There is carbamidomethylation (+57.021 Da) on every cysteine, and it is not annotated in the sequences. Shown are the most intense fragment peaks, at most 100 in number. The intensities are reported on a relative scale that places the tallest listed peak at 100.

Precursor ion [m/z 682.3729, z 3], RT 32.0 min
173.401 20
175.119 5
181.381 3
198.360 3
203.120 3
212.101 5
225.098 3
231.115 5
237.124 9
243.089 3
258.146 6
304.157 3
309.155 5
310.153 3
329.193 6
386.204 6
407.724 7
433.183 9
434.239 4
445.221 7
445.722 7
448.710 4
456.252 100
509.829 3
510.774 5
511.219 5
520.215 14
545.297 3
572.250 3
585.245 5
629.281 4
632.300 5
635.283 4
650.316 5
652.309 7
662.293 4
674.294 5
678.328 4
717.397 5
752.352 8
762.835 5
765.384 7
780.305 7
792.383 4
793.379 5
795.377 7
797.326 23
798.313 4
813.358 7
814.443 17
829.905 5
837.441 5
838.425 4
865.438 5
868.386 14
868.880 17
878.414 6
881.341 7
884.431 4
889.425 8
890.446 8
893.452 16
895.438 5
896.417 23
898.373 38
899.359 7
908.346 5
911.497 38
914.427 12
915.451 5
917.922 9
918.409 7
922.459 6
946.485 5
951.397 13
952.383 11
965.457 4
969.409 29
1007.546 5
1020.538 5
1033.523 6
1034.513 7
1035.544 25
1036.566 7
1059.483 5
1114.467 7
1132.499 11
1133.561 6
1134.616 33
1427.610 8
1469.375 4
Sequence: GLLEHDSIIGVPPGSTVPTR - highly likely
Formula: C90H149N25O29; Bonds covered: 7 of 19; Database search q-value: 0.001; Residues whose order the peaks leave open: G1-S7, I9-G10, G14-T19
Identified fragments: y9++ (456.252) | y9 (911.497) | b11 (1134.616) | b10 (1035.544) | y8 (814.443) | b7 (752.352) | y8++ (407.724) | y7 (717.397) | b8 (865.438) | a8 (837.441) | y1 (175.119) | a10 (1007.546)

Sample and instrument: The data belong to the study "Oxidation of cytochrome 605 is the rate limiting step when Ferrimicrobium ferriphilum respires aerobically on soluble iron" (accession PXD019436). Sample from Ferrimicrobium acidiphilum DSM 19497. Conditions of this sample: run type: fraction series; strain: DSM 19497; material: cells; fraction: basic reverse phase fraction 10. The peptides come from proteins digested with trypsin. Fragmentation was carried out by HCD, with Orbitrap Fusion as the instrument.